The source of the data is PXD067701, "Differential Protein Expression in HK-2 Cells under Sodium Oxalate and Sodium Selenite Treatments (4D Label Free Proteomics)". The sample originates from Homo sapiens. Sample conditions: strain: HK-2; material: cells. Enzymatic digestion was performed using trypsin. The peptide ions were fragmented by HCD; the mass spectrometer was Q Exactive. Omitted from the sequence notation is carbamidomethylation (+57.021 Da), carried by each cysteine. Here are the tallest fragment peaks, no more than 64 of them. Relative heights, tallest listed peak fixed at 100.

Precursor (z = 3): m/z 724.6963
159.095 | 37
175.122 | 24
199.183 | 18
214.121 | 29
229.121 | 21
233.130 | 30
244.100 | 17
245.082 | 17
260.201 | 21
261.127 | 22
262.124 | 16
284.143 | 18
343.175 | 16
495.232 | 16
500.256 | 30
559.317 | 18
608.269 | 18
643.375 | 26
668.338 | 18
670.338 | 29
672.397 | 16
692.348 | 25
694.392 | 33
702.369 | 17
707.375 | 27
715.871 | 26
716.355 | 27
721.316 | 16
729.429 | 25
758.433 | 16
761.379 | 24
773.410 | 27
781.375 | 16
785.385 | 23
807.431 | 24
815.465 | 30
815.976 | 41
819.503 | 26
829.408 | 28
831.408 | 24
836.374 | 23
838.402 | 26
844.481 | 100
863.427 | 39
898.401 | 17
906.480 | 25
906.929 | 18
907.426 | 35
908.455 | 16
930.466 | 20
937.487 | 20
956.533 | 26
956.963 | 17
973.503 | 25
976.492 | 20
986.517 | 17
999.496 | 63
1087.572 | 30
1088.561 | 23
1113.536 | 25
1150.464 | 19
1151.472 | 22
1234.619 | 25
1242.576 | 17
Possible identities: {"YPWGVVEVENPEHNDFLK": "high, 99%"}
Mods: none | Molecular formula: C101H142N24O30 | Error: +16.0 ppm | Backbone bonds with an ion: 11 of 17 | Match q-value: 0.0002 | Taxon: Homo sapiens | Peptide ends: one end was not made by the enzyme | Order not fixed by the main ion series: G4-V5, P11-E12, H13-F16, L17-K18
Labelled peaks: y8 999.496 | y15++ 863.427 | imm(W) 159.095 | a2 233.130 | y8++ 500.256 | y17+++ 670.338 | y6 773.410 | y9 1113.536 | b7 831.408 | y13++ 785.385 | b2 261.127 | y2 260.201 | b8 930.466 | b6 702.369 | y10 1242.576